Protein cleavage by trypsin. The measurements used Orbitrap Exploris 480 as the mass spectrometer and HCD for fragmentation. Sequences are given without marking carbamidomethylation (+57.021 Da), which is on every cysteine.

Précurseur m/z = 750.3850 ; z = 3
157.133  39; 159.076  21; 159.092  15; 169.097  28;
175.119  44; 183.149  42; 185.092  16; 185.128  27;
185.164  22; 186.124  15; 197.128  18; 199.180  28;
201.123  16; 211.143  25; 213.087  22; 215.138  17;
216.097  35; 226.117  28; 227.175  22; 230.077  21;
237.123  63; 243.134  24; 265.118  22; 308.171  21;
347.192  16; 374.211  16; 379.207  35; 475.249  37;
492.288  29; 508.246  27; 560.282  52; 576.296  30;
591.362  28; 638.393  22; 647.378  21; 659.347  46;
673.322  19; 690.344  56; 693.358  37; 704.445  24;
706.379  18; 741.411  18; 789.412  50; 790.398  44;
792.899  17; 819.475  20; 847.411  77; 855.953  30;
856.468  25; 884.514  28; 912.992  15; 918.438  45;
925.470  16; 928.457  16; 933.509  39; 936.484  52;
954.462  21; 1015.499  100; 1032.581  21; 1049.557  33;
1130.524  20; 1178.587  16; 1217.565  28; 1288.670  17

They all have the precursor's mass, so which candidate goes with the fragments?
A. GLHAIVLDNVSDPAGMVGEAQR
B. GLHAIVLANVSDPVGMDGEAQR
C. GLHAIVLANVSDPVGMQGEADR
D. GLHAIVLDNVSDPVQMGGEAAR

GLHAIVLDNVSDPAGMVGEAQR (A). In terms of matched b and y ions, the counts are 19 for A, 8 for B, 6 for C and 15 for D.

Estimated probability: 99%
Fragment assignments:
- y10, 1015.499
- y8, 847.411
- y5, 560.282
- y6, 659.347
- y9, 918.438
- y1, 175.119
- y7, 790.398
- b9, 933.509
- b14-NH3++, 693.358
- b4, 379.207
- b5, 492.288
- y12, 1217.565
- b6, 591.362
- PAG internal, 226.117
- y10++, 508.246
- b7, 704.445
- b3, 308.171
- b10, 1032.581
- b8, 819.475
- y11, 1130.524
- y3, 374.211
Another precursor seems to contribute: ILKGEKPGAIASQTSDNLELFVNTGAAEK (4+), giving b2 227.175, y3 347.192, y5 475.249, y6 576.296, y7 690.344, y8 789.412, y9 936.484, y10 1049.557